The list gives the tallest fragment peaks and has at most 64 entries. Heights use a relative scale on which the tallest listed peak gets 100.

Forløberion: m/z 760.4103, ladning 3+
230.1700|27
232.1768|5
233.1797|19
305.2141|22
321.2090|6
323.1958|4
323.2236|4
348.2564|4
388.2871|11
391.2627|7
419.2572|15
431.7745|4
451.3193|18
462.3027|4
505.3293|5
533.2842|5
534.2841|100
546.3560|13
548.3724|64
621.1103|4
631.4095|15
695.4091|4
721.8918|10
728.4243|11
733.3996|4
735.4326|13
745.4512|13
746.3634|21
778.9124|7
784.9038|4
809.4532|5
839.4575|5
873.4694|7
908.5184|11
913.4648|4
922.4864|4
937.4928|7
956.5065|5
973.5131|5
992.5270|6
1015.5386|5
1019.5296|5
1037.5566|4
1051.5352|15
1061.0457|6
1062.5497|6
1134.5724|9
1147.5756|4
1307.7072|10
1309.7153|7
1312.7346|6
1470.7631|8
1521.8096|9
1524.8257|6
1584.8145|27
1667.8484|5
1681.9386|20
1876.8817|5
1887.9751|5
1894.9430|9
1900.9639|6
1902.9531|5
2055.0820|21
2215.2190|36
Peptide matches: {"[+304.2071]-NDPDK[+304.2071]EYNM[+15.9949]PK[+304.2071]": "confident"}
Elemental formula: C81[13C]21H162N18[15N]6O31S
Matched intensity: 55%
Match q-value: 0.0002
Neutral mass: 2278.209 Da
Order taken from the database: P3-D4, K5-E6
Peak assignments: 305.21: cleaved tag, 391.26: a1+, 419.26: b1+, 451.32: y1+, 534.28: b2+, 548.37: y2+, 631.41: y3-CH4SO+, 695.41: y3+, 745.45: y4-CH4SO+, 746.36: b4+, 809.45: y4+, 839.46: K[+304.2071]EYN internal, 873.47: y9++, 908.52: y5-CH4SO+, 937.49: PDK[+304.2071]EY internal, 1037.56: y6-CH4SO+, 1051.54: PDK[+304.2071]EYN internal, 1307.71: b6+, 1470.76: b7+, 1584.81: b8+, 1667.85: b9-CH4SO+, 1681.94: y9-CH4SO+

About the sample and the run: Species sampled: Mus musculus. The sample: strain: C57BL/6J; genotype: wild type; mixed in run: ages 6, 15, 24 and 30 months. Proteolytic enzyme: trypsin. Measurements were performed with Orbitrap Fusion Lumos as the instrument.